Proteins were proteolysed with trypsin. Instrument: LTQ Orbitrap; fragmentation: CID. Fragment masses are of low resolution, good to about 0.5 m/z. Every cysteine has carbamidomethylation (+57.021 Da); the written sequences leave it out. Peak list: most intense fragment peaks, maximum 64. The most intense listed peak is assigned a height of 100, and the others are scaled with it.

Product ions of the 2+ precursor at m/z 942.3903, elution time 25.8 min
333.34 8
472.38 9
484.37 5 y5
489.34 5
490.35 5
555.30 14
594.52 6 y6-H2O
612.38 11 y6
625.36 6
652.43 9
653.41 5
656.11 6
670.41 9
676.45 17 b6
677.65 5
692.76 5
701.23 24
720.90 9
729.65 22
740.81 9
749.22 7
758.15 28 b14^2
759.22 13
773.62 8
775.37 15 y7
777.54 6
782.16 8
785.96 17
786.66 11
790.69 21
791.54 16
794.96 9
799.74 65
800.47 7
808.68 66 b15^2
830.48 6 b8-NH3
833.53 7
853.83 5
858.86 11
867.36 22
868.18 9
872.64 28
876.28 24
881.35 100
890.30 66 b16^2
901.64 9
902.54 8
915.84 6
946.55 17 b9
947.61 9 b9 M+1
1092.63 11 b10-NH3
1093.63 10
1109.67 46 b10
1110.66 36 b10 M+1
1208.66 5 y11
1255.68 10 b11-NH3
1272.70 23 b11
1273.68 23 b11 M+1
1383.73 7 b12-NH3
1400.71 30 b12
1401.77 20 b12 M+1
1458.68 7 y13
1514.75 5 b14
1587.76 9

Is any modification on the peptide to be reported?
No.

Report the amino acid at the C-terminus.
Residue: serine (S).

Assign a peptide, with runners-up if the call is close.
CHAGHLNGVYYQGGTYS (99%)

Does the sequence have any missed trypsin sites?
Zero.

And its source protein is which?
Fibrinogen gamma chain (FGG, P02679), residues 365 to 381.